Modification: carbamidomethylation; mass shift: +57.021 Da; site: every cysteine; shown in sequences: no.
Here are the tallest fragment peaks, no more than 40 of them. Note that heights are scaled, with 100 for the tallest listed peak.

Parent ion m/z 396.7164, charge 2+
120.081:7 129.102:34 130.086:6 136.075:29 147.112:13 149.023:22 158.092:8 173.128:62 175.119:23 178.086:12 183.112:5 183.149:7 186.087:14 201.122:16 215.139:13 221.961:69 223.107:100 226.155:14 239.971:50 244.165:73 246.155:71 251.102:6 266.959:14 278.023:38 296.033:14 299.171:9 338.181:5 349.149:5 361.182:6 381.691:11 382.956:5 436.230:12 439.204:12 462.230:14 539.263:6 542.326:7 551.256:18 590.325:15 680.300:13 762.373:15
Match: SYNAIPK
Match probability: 0.90
Modifications: none | Theoretical neutral mass: 791.4178 Da | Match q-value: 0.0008 | Measured neutral mass: 791.418 Da | Stretches of unproven order: S1-Y2, N3-I5
Ion assignments:
120.081 7 none
129.102 34 y1-18
130.086 6 y1-17
136.075 29 imm Y
147.112 13 y1
149.023 22 none
158.092 8 none
173.128 62 none
175.119 23 none
178.086 12 none
183.112 5 none
183.149 7 none
186.087 14 none
201.122 16 none
215.139 13 none
221.961 69 none
223.107 100 a2
226.155 14 y2-18
239.971 50 none
244.165 73 y2
246.155 71 none
251.102 6 b2
266.959 14 none
278.023 38 none
296.033 14 none
299.171 9 NAI internal
338.181 5 none
349.149 5 YNA internal
361.182 6 none
381.691 11 none
382.956 5 none
436.230 12 none
439.204 12 none
462.230 14 none
539.263 6 none
542.326 7 y5
551.256 18 none
590.325 15 none
680.300 13 none
762.373 15 none

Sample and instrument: The protease used was trypsin. For these measurements the instrument was Q Exactive and fragmentation was done by HCD.